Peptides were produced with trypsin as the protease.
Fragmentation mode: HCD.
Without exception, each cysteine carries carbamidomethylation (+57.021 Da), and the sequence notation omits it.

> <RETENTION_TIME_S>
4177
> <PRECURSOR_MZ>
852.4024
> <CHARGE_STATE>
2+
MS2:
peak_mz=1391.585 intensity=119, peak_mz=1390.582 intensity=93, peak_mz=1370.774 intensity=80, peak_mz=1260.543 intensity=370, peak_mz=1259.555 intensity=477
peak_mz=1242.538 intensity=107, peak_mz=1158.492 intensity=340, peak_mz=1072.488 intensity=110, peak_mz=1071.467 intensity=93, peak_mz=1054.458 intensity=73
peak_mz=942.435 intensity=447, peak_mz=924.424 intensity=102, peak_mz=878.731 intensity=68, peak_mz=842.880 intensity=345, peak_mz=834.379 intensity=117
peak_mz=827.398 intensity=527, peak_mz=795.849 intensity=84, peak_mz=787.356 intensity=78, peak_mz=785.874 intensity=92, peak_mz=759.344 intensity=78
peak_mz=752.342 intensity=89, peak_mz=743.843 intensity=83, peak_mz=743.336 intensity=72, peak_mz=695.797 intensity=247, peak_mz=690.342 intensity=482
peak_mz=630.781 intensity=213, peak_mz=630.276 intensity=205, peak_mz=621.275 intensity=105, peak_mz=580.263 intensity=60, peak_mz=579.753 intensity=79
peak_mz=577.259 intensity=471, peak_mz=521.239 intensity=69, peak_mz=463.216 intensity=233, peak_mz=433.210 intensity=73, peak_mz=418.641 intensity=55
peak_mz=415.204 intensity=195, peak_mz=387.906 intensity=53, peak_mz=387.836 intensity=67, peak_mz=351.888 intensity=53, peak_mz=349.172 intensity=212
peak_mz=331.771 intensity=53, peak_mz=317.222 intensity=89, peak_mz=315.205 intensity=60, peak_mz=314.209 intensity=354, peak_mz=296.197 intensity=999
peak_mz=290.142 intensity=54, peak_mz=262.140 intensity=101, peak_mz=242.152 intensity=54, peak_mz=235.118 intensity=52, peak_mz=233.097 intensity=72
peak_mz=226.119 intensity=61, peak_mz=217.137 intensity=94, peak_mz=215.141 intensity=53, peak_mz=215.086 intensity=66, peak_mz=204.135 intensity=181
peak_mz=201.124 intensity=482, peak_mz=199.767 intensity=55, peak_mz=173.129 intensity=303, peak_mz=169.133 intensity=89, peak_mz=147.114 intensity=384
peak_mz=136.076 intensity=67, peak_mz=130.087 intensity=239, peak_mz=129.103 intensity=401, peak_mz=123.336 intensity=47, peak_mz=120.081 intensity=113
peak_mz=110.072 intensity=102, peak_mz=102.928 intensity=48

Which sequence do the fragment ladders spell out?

Precursor record: m/z 852.4024 | charge 2+ | neutral mass 1702.790 Da.

y fragments, read from the C-terminus, starting with one water and one proton (19.018):
y1 147.114: +128.096 = K
y2 262.140: +115.026 = D
y3 349.172: +87.032 = S
y4 463.216: +114.044 = N
y5 577.259: +114.043 = N
y6 690.342: +113.083 = L/I
y7 827.398: +137.056 = H
y8 942.435: +115.037 = a gap consistent with D
y9 1071.467: +129.032 = E
y10 1158.492: +87.025 = S
y11 1259.555: +101.063 = T
y12 1390.582: +131.027 = M
Remaining mass between the last y ion and MH+: 313.22 = residues not identified by this step

b-ion ladder, read starting at the N-terminus, from a single proton (1.007):
b2 201.124: +200.117 = tentatively L/I + S, or T + V, order unknown
b3 314.209: +113.085 = L/I

Sequence with mass gaps: (200.117 Da)LMTSE(115.037 Da)HLNNSDK. Leu and Ile weigh the same, so both are written L.

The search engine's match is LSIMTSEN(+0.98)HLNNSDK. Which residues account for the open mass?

200.117: LS, 200.116 by calculation
115.037: N(+0.98), 115.027 by calculation
Peptide mass: 1702.783 Da (calculated).

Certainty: 0.99
Assigned peaks: 296.197 (b3-H2O); 827.398 (y7); 690.342 (y6); 201.124 (b2); 1259.555 (y11); 577.259 (y5); 942.435 (y8); 129.103 (y1-H2O); 147.114 (y1); 314.209 (b3); 1158.492 (y10); 173.129 (a2); 695.797 (y12++); 130.087 (y1-NH3); 463.216 (y4); 630.781 (y11++ iso1); 349.172 (y3); 630.276 (y11++); 1391.585 (y12 iso1); 1242.538 (y11-NH3); 621.275 (y11-H2O++); 924.424 (y8-H2O); 110.072 (immonium H); 262.140 (y2); 1390.582 (y12); 1071.467 (y9); 752.342 (y13++); 795.849 (y14++); 743.843 (y13-H2O++ iso1); 579.753 (y10++); 787.356 (y14-NH3++); 1054.458 (y9-NH3); 433.210 (int SIMT); 743.336 (y13-H2O++); 233.097 (int MT); 215.086 (int MT-H2O)